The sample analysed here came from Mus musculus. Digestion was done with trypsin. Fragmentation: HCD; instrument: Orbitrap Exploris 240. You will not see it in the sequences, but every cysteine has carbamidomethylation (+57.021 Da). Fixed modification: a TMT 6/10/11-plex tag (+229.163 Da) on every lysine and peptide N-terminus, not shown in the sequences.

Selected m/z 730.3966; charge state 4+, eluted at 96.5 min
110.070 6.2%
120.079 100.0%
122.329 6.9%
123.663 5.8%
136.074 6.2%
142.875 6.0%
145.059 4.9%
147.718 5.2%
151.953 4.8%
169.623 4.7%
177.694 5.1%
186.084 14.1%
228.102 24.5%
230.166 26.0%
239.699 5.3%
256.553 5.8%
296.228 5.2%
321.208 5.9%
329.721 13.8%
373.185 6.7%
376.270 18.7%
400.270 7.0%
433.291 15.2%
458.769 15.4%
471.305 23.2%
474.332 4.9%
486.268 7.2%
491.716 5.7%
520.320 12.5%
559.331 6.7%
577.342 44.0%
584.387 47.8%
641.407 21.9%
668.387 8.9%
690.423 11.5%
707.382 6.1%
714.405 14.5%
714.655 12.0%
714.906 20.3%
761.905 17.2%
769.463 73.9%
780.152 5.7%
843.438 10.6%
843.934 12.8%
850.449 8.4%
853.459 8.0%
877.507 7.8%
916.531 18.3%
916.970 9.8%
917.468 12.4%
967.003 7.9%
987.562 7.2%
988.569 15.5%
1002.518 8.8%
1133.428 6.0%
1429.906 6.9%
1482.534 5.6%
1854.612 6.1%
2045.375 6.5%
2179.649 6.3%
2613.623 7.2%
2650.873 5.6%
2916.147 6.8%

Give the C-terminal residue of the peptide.
Lysine (K).

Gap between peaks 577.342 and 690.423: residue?
The gap amounts to 113.081; the matching residue is leucine or isoleucine (L/I) at residue mass 113.084.

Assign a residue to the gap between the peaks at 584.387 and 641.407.
That is a gap of 57.020, so it matches glycine (G) (residue mass 57.021).

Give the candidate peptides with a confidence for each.
GLALGQFAVFYKGEECLGSGK
How sure: 0.99
Alternatives: none in contention

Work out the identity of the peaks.
y1 (376.270); y2 (433.291); y3 (520.320); y4 (577.342); y5 (690.423); y6 (850.449); y10++ (761.905); y11++ (843.438); y12++ (916.970); b2 (400.270); b3 (471.305); b4 (584.387); b5 (641.407); b6 (769.463); b7 (916.531); b8 (987.562); b12++ (877.507); y4-H2O (559.331); internal GS (145.059); internal GQ (186.084); internal FYK (668.387); internal YKGE (707.382); Imm-F (120.079); Imm-Y (136.074); whole tag (230.166); y11++ 13C (843.934); y12++ 13C (917.468)

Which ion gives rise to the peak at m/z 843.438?
The peak at m/z 843.438 is assigned to y11++, which represents the last 11 residues (YKGEECLGSGK), charge 2+.